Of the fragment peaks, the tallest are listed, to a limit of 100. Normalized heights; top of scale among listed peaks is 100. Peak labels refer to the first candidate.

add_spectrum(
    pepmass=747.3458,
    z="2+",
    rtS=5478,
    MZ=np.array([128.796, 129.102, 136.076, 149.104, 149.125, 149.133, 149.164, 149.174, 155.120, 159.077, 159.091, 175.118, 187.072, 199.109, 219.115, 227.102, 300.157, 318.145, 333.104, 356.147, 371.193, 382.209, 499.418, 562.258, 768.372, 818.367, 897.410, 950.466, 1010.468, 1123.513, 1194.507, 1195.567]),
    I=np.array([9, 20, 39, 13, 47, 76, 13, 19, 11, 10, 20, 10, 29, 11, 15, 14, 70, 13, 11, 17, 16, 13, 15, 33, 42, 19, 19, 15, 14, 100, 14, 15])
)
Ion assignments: y1-H2O 129.10 | a2 159.08 | b2 187.07 | int. PE-CO 199.11 | int. PE 227.10 | b3 300.16 | int. PEE 356.15 | b4 371.19 | y10 2+ 562.26 | y7 768.37 | y8 897.41 | y10 1123.51
Rank 1: GELAPEEPSQDHGK
ID confidence: very likely
Modified residues: none
Calculated mass: 1492.6794 Da
Intensity explained: 49%
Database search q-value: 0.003
Species: Homo sapiens
Neutral mass: 1492.677 Da
Peptide ends: one end was not made by the enzyme

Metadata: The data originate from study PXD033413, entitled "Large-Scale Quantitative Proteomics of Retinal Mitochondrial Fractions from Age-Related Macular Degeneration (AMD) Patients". The sample originates from Homo sapiens. Sample conditions: material: retinal pigment epithelium, organelle-enriched fraction; clinical group: no AMD (Minnesota Grading System stage 1). The peptides come from proteins digested with trypsin. Spectra from Orbitrap Fusion Lumos.